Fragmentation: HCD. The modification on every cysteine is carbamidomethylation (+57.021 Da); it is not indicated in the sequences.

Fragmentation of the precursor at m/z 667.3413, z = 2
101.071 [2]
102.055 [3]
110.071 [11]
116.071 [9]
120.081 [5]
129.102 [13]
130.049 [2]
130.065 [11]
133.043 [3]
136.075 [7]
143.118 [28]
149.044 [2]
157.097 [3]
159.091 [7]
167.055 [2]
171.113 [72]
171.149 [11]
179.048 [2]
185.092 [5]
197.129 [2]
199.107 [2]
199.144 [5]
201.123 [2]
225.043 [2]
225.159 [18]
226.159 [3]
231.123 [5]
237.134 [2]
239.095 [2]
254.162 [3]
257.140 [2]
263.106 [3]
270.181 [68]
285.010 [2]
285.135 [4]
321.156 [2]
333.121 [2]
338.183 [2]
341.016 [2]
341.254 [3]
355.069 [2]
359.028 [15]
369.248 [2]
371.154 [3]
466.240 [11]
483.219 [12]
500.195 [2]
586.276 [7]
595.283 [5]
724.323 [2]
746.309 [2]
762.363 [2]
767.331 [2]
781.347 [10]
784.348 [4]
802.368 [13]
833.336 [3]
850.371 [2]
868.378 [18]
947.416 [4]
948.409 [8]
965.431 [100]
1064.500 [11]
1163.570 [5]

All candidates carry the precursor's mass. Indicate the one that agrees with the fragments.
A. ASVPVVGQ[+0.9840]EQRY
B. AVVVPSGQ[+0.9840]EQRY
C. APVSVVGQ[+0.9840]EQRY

Answer: B
Match counts for b and y ions: 5 for A, 13 for B and 5 for C.

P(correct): 99%
Assignments: {"338.183": "y2", "466.240": "y3", "595.283": "y4", "724.323": "y5", "781.347": "y6", "868.378": "y7", "965.431": "y8", "483.219": "y8^2", "1064.500": "y9", "1163.570": "y10", "171.113": "b2", "270.181": "b3", "369.248": "b4", "321.156": "y2-NH3", "850.371": "y7-H2O", "947.416": "y8-H2O", "948.409": "y8-NH3", "143.118": "a2", "341.254": "a4", "157.097": "int. PS-CO", "171.149": "int. VV-CO", "185.092": "int. PS", "197.129": "int. VP", "199.144": "int. VV", "371.154": "int. PSGQ[+0.9840]", "500.195": "int. PSGQ[+0.9840]E", "101.071": "immonium Q", "102.055": "immonium E", "136.075": "immonium Y"}